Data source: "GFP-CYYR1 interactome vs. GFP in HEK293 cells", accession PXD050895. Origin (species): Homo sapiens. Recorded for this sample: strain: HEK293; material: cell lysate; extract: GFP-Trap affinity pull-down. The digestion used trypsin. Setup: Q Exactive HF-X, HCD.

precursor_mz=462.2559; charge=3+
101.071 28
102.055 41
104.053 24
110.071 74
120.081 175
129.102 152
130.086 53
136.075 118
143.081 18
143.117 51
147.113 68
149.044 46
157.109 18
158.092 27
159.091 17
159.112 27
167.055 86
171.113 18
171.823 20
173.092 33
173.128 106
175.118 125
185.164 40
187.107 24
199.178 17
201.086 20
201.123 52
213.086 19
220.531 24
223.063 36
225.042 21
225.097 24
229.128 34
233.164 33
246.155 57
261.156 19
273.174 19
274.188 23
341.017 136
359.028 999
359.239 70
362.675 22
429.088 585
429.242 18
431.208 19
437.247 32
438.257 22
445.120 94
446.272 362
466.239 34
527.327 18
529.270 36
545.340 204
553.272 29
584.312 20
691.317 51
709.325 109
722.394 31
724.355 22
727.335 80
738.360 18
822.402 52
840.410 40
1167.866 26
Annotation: y1 at 175.118, y2 at 246.155, y3 at 359.239, y4 at 446.272, y5 at 545.340, y5(2+) at 273.174, b2 at 171.113, b5 at 466.239, b6 at 553.272, b8 at 727.335, y1-18 at 157.109, y1-17 at 158.092, y2-17 at 229.128, y4-17 at 429.242, y5-18 at 527.327, b8-18 at 709.325, b9-18 at 822.402, a2 at 143.117, H immonium at 110.071
Ranked matches: {"GISHASSSIVSLAR": "99%"}
Molecular formula: C58H101N19O20 | Calculated mass: 1383.7470 Da | Share of listed intensity explained: 28% | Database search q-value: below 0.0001 | Protein match: OTU domain-containing protein 7B (OTUD7B, Q6GQQ9) | Residues: 98-111 | Measured neutral mass: 1383.746 Da | Order not fixed by the main ion series: G1-I2, S3-A5